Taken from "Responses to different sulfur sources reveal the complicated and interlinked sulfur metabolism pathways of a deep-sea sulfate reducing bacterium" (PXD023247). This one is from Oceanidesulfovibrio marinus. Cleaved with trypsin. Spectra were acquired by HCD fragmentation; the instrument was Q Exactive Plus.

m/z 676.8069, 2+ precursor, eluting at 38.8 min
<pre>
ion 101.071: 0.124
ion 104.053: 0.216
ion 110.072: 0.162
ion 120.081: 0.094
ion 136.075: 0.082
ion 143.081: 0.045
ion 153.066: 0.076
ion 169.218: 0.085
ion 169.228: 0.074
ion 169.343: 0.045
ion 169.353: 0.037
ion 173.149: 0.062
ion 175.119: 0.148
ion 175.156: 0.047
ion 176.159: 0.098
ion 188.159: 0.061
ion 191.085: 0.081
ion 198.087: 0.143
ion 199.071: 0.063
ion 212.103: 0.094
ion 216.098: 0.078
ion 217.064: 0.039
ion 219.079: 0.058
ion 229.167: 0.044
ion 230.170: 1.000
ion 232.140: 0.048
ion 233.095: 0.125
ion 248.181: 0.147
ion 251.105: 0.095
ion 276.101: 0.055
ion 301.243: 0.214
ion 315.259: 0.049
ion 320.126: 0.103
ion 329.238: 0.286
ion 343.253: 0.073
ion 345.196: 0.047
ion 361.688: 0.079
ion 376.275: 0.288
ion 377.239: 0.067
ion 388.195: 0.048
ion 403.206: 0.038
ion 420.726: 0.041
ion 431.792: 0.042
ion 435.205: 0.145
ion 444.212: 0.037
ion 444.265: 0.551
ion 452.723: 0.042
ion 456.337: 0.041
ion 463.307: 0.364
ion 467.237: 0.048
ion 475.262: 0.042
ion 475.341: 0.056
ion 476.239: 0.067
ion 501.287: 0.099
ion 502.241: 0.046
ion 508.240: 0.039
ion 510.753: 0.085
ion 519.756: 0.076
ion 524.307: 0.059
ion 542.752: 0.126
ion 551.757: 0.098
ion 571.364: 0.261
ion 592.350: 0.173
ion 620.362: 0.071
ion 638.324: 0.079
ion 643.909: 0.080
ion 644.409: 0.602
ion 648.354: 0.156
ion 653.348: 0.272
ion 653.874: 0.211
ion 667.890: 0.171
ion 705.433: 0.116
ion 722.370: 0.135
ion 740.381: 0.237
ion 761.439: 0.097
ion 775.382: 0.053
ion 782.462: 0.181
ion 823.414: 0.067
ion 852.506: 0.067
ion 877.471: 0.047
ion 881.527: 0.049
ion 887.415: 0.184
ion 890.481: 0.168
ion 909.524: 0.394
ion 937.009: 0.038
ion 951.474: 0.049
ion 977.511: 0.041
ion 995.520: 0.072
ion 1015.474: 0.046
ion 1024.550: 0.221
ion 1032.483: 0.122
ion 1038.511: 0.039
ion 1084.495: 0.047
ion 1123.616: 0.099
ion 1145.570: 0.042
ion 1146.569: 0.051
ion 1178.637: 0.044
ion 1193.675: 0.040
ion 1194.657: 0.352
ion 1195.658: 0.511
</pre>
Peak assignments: {"101.071": "imm Q", "104.053": "imm M", "120.081": "imm F", "230.170": "intact tag", "233.095": "y2-H2O", "251.105": "y2", "320.126": "y3-H2O", "377.239": "b1", "524.307": "b2", "653.348": "b3", "722.370": "b4-H2O", "740.381": "b4", "823.414": "b5-CH4SO", "887.415": "b5", "951.474": "b6-CH4SO", "1015.474": "b6", "1038.511": "b7-CH4SO", "1084.495": "b7-H2O"}
Peptide matches:
#1 (tmt)-FFESM(ox)QSMT: 90%
Modifications: a TMT 6/10/11-plex tag on the N-terminus and oxidation on M5; Mass error: +0.1 ppm; Backbone bonds with an ion: 7 of 8
Likely interfering peptide: (tmt)-ILDPNVLGAEHYQTAR (3+, m/z 676.04): y1 175.119, b2 456.337, y4 475.262, b3 571.364, y5 638.324, y6 775.382, b5 782.462, b6 881.527, y9 1032.483, y10 1145.570